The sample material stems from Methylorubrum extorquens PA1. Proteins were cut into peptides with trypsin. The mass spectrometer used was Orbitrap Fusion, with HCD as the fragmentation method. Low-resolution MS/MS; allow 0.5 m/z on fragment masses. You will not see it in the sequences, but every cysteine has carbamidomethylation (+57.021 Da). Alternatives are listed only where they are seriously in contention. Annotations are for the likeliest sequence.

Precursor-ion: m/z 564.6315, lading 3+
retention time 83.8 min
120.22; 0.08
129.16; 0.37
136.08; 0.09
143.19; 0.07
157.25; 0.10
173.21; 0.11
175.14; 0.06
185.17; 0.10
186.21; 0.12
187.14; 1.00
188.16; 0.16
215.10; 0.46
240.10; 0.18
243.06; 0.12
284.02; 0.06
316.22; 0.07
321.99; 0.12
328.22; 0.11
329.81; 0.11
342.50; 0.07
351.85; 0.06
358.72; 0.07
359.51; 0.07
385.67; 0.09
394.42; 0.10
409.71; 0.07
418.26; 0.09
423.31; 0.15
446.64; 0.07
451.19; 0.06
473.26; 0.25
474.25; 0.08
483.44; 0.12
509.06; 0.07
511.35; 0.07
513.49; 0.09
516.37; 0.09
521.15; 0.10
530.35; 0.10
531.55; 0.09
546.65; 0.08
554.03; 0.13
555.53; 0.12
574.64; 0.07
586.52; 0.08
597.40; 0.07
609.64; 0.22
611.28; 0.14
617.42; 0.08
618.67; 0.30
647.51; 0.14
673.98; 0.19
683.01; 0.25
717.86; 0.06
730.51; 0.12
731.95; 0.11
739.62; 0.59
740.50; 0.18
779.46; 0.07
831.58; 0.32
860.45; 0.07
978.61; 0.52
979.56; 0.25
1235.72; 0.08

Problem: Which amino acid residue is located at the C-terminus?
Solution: Arginine (R)

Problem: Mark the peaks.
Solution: {"imm F": 120.22, "y1": 175.14, "a2": 187.14, "b2": 215.10, "b3": 328.22, "y4": 473.26, "y4 iso1": 474.25, "y10++ or b10++": 554.03, "y5": 586.52, "y11++": 618.67, "y12-H2O++": 673.98, "y12++": 683.01, "y13-H2O++": 730.51, "y13++": 739.62, "y8": 831.58, "y9": 978.61, "y9 iso1": 979.56, "y11": 1235.72}

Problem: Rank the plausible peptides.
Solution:
- DVLEEKFGGMLNALR (99%)

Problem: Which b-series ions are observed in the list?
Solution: b2 and b3.

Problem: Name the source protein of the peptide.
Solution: Aspartate--tRNA(Asp/Asn) ligase (aspS, B7KN33), residues 522 to 536.

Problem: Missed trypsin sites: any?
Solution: Cleavage did not occur after K6; the total is 1.